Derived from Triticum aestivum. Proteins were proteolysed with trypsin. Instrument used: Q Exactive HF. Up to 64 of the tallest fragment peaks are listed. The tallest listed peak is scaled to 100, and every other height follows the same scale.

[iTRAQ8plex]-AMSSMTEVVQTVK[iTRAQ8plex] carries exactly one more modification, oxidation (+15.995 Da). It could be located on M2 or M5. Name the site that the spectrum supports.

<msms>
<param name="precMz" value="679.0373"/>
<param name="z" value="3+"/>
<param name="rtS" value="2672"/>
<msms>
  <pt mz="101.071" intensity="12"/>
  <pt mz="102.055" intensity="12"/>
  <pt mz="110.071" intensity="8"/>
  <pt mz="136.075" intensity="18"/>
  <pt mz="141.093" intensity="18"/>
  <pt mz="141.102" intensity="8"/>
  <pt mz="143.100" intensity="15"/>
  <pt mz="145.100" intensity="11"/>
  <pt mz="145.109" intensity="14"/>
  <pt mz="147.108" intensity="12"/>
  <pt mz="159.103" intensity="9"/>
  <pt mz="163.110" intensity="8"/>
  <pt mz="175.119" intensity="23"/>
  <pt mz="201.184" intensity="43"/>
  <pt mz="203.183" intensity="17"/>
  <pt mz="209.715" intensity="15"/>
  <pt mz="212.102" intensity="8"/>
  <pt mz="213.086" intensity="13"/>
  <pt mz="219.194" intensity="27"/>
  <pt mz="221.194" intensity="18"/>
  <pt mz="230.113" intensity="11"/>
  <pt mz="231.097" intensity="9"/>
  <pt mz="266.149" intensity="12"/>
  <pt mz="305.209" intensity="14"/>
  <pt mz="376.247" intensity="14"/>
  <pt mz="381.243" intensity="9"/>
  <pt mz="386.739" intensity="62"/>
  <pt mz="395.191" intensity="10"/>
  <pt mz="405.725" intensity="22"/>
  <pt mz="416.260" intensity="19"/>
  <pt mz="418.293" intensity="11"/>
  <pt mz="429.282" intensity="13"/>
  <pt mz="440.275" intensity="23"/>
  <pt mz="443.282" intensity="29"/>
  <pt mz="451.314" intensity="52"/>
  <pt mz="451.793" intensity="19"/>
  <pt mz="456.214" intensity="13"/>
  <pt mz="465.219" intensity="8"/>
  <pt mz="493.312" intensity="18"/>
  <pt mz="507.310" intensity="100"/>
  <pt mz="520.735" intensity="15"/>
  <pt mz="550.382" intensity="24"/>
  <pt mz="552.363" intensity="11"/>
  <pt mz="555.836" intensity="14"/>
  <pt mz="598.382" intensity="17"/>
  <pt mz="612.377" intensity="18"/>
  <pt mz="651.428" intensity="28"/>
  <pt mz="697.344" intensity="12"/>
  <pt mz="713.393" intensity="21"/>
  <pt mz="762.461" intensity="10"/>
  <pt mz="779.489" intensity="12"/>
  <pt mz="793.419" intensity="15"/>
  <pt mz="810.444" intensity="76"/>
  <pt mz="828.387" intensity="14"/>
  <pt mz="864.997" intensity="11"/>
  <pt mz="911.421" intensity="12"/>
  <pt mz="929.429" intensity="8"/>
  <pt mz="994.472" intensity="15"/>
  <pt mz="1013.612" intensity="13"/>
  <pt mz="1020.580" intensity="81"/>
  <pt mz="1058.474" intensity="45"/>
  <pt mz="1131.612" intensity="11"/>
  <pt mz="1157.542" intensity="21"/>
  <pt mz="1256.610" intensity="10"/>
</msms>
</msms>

[iTRAQ8plex]-AM[Oxidation]SSMTEVVQTVK[iTRAQ8plex], modified at M2. ion(s): b4 at 697.344 and y10++ at 713.393 | fits: M2 | does not fit: M5.

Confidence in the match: 98%
Fragment ions: 451.314 y1, 1058.474 b7, 651.428 y3, 550.382 y2, 713.393 y10++, 1157.542 b8, 994.472 b7-CH4SO, 376.247 b1, 828.387 b5, 305.209 tag ion, 102.055 immonium E, 697.344 b4, 911.421 b6-H2O, 101.071 immonium Q, 779.489 y4, 762.461 y4-NH3, 1256.610 b9, 381.243 y4-H2O++, 929.429 b6